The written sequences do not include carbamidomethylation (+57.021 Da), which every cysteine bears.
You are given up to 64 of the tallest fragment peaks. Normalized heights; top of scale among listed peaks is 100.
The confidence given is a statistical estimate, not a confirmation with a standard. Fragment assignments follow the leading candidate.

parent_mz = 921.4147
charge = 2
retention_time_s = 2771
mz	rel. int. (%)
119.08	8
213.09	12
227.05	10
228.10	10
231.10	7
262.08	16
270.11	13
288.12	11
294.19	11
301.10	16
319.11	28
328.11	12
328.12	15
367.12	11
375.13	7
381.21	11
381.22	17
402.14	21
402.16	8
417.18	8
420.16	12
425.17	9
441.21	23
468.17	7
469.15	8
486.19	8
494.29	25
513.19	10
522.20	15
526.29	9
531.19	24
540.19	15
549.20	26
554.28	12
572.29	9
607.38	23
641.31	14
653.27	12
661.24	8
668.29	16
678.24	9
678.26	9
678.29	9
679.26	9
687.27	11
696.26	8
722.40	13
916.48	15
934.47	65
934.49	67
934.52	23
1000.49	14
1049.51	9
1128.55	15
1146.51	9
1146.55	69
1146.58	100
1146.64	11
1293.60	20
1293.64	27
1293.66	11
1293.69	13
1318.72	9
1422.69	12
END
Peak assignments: 294.19 is y2, 381.21 is y3, 494.29 is y4, 607.38 is y5, 722.40 is y6, 934.49 is y8, 1049.51 is y9, 1146.58 is y10, 1293.64 is y11, 1422.69 is y12, 319.11 is b3, 420.16 is b4, 549.20 is b5, 696.26 is b6, 916.48 is y8-H2O, 1128.55 is y10-H2O, 301.10 is b3-H2O, 402.14 is b4-H2O, 531.19 is b5-H2O, 678.26 is b6-H2O, 213.09 is int(PD), 288.12 is int(GTE), 540.19 is int(PDPDD), 554.28 is int(PDDLL)
Candidate peptides:
1) TCGTEFPDPDDLLSFK [confident]
Mods: only the fixed ones
Molecular formula: C81H120N18O29S
Calculated mass: 1840.8189 Da
Share of listed intensity explained: 48%
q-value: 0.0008
Precursor neutral mass: 1840.815 Da

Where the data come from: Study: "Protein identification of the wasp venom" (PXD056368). Recorded for this sample: organism: Vespa mandarinia; material: venom sac (female wasp); extract: acetone-precipitated protein, SDS-PAGE in-gel tryptic digest. Proteins were digested with trypsin. Spectra from TripleTOF 5600+.